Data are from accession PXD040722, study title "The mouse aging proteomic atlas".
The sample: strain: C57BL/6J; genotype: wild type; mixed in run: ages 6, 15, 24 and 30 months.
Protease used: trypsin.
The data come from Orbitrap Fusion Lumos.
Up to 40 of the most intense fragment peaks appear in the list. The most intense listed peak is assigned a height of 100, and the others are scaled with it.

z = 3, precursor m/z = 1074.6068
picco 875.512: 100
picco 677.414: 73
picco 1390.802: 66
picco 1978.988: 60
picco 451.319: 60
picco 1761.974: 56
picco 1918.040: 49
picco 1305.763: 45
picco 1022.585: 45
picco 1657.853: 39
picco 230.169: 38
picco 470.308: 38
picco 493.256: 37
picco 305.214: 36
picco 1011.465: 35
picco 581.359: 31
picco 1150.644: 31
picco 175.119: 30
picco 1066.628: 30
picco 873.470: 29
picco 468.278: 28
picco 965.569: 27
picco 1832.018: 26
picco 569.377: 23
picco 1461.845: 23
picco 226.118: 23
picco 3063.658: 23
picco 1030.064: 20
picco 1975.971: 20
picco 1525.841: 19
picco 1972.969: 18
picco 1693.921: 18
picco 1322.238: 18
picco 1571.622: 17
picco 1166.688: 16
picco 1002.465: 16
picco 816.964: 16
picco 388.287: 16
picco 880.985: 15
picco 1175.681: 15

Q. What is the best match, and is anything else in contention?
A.
- (+304.21)-YIYEK(+304.21)PQTEAPQVTGPIEVPVVR (99%)

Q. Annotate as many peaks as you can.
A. 175.119 y1; 470.308 y4; 569.377 y5; 965.569 y9; 1066.628 y10; 1390.802 y13; 1461.845 y14; 468.278 b1; 581.359 b2; 873.470 b4; 1305.763 b5; 880.985 b9²⁺; 1832.018 b10; 305.214 intact tag

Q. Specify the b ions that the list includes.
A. b1, b2, b4, b5, b9 and b10.

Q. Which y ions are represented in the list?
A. y1, y4, y5, y9, y10, y13 and y14.

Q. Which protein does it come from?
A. Cysteine-rich protein 2 (Crip2, Q9DCT8), residues 75 to 97.